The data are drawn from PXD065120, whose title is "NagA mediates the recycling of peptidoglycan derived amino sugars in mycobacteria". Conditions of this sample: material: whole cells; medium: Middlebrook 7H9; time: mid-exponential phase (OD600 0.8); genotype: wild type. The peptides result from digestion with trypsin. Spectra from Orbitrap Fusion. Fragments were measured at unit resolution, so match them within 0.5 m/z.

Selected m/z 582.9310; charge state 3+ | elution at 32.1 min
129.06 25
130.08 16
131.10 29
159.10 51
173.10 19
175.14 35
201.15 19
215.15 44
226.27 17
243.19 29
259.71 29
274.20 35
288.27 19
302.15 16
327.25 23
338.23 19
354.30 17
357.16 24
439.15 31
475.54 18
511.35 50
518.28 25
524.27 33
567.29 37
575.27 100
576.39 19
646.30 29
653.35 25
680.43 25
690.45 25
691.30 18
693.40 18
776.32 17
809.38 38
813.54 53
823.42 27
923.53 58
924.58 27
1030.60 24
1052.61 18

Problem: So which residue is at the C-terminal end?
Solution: It is arginine (R).

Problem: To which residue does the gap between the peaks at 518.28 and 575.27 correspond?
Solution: The interval measures 56.99 and matches glycine (G), residue mass 57.02.

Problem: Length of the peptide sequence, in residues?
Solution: 16 residues in total.

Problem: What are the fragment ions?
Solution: 131.10 [a2]; 159.10 [b2]; 175.14 [y1]; 259.71 [y4^2+]; 274.20 [y2]; 288.27 [y5^2+]; 327.25 [b6^2+]; 518.28 [y4]; 575.27 [y5]; 576.39 [y5 isotope]; 646.30 [y6]; 653.35 [b6]; 823.42 [y15^2+ or b8-18]

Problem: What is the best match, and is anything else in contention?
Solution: TGDEIHTSMEAGPM(ox)VR (very high, 99%)

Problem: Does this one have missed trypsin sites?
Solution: The peptide contains none.

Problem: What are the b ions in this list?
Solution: b2 and b6.

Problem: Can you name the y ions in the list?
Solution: y1, y2, y4, y5 and y6.